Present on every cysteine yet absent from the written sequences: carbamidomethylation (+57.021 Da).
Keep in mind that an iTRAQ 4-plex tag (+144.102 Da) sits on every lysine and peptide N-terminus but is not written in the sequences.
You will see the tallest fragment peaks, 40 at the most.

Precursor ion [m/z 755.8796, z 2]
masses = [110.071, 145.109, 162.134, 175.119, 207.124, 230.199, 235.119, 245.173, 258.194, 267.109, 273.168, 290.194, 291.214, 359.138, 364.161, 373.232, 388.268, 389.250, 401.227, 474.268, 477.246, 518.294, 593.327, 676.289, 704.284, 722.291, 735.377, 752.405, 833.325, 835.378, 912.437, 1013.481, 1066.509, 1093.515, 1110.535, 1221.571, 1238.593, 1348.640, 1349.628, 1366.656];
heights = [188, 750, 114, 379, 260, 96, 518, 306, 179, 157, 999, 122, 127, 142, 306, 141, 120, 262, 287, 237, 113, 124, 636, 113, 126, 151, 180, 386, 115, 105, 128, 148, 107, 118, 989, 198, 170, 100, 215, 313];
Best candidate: QQPTCPHELTR (very strong, 99%)
Chemical formula: C60[13C]3H103N20[15N]O20S; Precursor error: -2.2 ppm; Explained intensity: 72%; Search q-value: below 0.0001; Protein: Cilia- and flagella-associated protein 77 (Cfap77, A0A087WRI3); Protein positions: 108-118
Peak identities:
imm. H: 110.071
tag ion: 145.109
y(1): 175.119
int(PH-CO): 207.124
int(PH): 235.119
a(1): 245.173
int(HE): 267.109
b(1): 273.168
int(PTC): 359.138
int(PHE): 364.161
a(2): 373.232
y(3): 389.250
b(2): 401.227
int(PHEL): 477.246
y(4): 518.294
int(PTCPHE): 722.291
y(6)-NH3: 735.377
y(6): 752.405
y(7): 912.437
y(8): 1013.481
y(9)-NH3: 1093.515
y(9): 1110.535
y(10)-NH3: 1221.571
y(10): 1238.593

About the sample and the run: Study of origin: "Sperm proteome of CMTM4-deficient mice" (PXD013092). In terms of species, the sample is from Mus musculus. Sample conditions: material: sperm; itraq mix: Cmtm4 knockout and wild type. Cleaved with trypsin. Instrument = Q Exactive.